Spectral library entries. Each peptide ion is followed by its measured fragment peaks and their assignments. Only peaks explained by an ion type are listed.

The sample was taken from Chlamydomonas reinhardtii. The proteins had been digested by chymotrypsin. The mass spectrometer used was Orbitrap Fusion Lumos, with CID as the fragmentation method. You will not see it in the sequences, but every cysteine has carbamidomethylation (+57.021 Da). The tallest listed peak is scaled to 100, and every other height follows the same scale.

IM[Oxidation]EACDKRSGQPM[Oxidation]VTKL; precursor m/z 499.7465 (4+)
261.127 7 b2
320.706 5 y6-CH4SO^2
352.704 51 y6^2
361.245 6 y3
420.907 14 y11^3
460.313 18 y4
463.879 10 b12^3
471.475 12 y16^4
471.724 6 y16^4 iso1
483.747 100 p-CH4SO^4
483.997 48 p-CH4SO^4 iso1
512.891 18 b13^3
536.271 10 y14^3
545.913 6 b14^3
579.287 67 y15^3
622.294 7 b16^3
622.623 13 b16^3 iso1
628.299 91 y16^3
638.279 6 b11-NH3^2
646.790 42 b11^2
704.399 7 y6
736.263 9 b6
768.833 5 b13^2
818.365 6 b14^2
868.890 11 b15^2
Certainty: very high

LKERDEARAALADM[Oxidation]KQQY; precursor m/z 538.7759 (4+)
182.081 11 y1
293.113 4 y2-NH3
321.681 3 b5^2
348.655 6 y5-NH3^2
357.167 4 y5^2
406.168 6 y6-NH3^2
414.681 7 y6^2
418.570 4 b11^3
442.249 8 b12^3
442.584 8 b12^3 iso1
480.591 24 b13^3
522.775 16 p-CH4SO^4
523.023 23 p-CH4SO^4 iso1
529.601 20 b14^3
534.520 13 p-NH3^4
534.768 6 p-NH3^4 iso1
549.267 4 y4-NH3
566.294 9 y4
572.302 5 b15^3
614.987 7 b16^3
615.319 8 b16^3 iso1
627.353 9 b11^2
637.632 6 y16^3
657.674 100 b17^3
662.870 23 b12^2
696.302 5 y5-NH3
713.327 4 y5
720.384 24 b13^2
793.898 6 b14^2
857.950 7 b15^2
Certainty: very high